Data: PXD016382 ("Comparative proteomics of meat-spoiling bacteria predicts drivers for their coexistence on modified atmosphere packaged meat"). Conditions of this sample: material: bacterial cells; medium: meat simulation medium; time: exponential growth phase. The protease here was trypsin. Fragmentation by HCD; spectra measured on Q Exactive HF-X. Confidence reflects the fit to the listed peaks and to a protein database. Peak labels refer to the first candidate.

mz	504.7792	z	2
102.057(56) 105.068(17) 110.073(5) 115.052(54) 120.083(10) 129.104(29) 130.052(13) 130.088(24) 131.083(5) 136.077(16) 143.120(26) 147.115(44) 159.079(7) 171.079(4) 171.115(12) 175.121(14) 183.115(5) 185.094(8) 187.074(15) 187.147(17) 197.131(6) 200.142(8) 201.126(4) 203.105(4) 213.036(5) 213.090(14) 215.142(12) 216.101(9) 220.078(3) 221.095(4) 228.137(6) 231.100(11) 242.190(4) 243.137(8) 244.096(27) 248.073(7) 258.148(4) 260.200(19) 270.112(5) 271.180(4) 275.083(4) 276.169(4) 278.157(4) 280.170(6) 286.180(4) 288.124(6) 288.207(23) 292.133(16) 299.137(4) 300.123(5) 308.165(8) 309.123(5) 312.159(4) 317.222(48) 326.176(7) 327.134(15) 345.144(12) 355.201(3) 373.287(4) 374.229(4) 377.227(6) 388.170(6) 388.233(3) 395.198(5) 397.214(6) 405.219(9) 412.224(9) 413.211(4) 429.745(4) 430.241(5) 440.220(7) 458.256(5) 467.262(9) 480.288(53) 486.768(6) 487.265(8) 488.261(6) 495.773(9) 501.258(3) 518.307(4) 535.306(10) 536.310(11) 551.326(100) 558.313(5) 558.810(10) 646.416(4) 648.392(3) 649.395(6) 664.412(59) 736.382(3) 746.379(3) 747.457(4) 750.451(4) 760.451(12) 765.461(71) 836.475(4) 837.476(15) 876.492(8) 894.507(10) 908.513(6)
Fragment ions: y1+ (147.115), y2+ (260.200), y3+ (317.222), y4+ (480.288), y5+ (551.326), y5++ (276.169), y6+ (664.412), y7+ (765.461), y8+ (894.507), b2+ (115.052), b3+ (244.096), b4+ (345.144), y1-H2O+ (129.104), y1-NH3+ (130.088), y2-H2O+ (242.190), y7-H2O+ (747.457), y7-H2O++ (374.229), y8-H2O+ (876.492), y9-H2O++ (467.262), b4-H2O+ (327.134), b5-H2O+ (440.220), a3+ (216.101), parent-H2O++ (495.773), internal GL-CO (143.120), internal GE-CO (159.079), internal GL (171.115), internal GE (187.074), internal TL-CO (187.147), internal TL-H2O (197.131), internal ET-CO (203.105), internal ET-H2O (213.090), internal TL (215.142), internal YG (221.095), internal ET (231.100), internal GET-H2O (270.112), internal TLA (286.180), internal GET (288.124), internal AYG (292.133), internal LAYG (405.219), imm E (102.057), imm Y (136.077)
Candidate peptides:
1. GGETLAYGLK	0.99
Modifications: none | Elemental formula: C45H73N11O15 | Error: +14.9 ppm | Intensity explained: 69% | Cleavages seen: 8 of 9 | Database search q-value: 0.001 | Protein: BMP family protein (RAK27_09345, A0AAW9JQV6) | Position in protein: 304-313 | Protein's organism: Carnobacterium maltaromaticum | Neutral mass: 1007.544 Da | Peptide ends: one end was not made by the enzyme